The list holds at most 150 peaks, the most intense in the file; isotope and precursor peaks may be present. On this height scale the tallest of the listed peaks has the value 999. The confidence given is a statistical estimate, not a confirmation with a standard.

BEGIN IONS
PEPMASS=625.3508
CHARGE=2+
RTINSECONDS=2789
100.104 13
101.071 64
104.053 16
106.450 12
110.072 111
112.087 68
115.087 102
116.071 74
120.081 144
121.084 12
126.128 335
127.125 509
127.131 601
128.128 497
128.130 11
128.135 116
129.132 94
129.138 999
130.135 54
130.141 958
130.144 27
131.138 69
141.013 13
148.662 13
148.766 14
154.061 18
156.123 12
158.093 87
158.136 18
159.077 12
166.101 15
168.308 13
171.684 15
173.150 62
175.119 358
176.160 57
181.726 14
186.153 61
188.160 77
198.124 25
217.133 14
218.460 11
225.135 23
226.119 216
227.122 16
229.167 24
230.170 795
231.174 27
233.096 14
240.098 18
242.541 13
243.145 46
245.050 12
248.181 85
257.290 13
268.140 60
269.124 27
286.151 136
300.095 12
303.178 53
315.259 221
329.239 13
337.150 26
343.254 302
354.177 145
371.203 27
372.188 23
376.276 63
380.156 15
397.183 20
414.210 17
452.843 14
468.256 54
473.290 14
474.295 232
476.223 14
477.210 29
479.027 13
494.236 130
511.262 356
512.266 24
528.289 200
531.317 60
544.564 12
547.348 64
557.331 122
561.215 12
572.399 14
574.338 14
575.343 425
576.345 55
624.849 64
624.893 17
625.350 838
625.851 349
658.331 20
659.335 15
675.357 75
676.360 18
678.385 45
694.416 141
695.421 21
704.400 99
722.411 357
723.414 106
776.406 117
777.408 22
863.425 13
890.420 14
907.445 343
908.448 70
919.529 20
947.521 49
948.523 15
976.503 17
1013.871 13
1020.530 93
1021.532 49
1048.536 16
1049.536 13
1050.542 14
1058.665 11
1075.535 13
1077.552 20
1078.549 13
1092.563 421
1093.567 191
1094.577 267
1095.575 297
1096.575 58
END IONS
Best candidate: [TMT6plex]-IMTFPQQR
Probability: 99%
PTMs: a TMT 6/10/11-plex tag on the N-terminus
Calculated monoisotopic mass: 1248.6852 Da
Intensity explained: 77%
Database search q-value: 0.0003
Species: Mus musculus
Observed mass: 1248.687 Da
Peak annotations:
101.071  imm(Q)
104.053  imm(M)
112.087  imm(R-NH3)
120.081  imm(F)
121.084  imm(F)+i
126.128  reporter
127.125  reporter
127.131  reporter
128.128  reporter
128.130  reporter
128.135  reporter
129.132  reporter
129.138  reporter
130.135  reporter
130.141  reporter
130.144  reporter
131.138  reporter
158.093  y1-NH3
175.119  y1
198.124  internal PQ-CO
226.119  internal PQ
227.122  internal PQ+i
230.170  cleaved tag
231.174  cleaved tag+i
233.096  internal MT
286.151  y2-NH3
303.178  y2
315.259  a1
343.254  b1
354.177  internal PQQ
414.210  y3-NH3
474.295  b2
511.262  y4-NH3
512.266  y4-NH3+i
528.289  y4
547.348  a3
557.331  b3-H2O
575.343  b3
576.345  b3+i
625.350  prec(2+)
625.851  prec(2+)+i
658.331  y5-NH3
659.335  y5-NH3+i
675.357  y5
676.360  y5+i
694.416  a4
695.421  a4+i
704.400  b4-H2O
722.411  b4
723.414  b4+i
776.406  y6
777.408  y6+i
890.420  y7-NH3
907.445  y7
908.448  y7+i
919.529  a6
947.521  b6
948.523  b6+i

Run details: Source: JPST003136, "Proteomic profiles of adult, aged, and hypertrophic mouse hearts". Derived from Mus musculus. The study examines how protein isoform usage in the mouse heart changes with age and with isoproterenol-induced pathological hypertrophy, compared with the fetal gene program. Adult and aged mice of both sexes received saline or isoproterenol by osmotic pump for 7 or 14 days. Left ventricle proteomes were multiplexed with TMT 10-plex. Experimental condition: strain: C57BL/6J; material: heart left ventricle. Proteolysis: trypsin. MS/MS on Q Exactive, fragmentation by HCD.